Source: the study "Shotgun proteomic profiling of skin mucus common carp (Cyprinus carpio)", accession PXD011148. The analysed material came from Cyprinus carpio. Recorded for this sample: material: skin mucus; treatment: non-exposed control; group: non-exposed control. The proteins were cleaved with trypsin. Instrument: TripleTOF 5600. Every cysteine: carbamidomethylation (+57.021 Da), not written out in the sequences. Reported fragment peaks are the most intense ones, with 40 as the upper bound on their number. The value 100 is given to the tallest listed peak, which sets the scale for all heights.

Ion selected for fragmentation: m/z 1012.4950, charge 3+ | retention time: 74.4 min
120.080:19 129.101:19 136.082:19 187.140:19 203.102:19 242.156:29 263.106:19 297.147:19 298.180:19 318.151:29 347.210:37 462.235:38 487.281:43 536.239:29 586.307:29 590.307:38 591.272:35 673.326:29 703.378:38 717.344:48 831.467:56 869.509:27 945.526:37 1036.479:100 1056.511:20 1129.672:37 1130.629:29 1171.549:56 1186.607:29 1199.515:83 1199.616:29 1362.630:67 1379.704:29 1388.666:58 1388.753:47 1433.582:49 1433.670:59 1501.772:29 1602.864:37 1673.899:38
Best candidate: TSPSARDYSAYYATISDLQNKIQDATR (fairly high)
PTMs: none
Chemical formula: C130H203N37O47
Error: -0.0 ppm
Matched intensity: 51%
Backbone bonds with an ion: 11 of 26
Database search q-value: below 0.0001
Observed mass: 3034.463 Da
Matched peaks: y3 at 347.210; y4 at 462.235; b11-H2O++ at 591.272; y6 at 703.378; y7 at 831.467; y8 at 945.526; b10 at 1036.479; a11 at 1171.549; b11 at 1199.515; b12 at 1362.630; y12 at 1388.753; b13 at 1433.670; y13 at 1501.772; y14 at 1602.864; y15 at 1673.899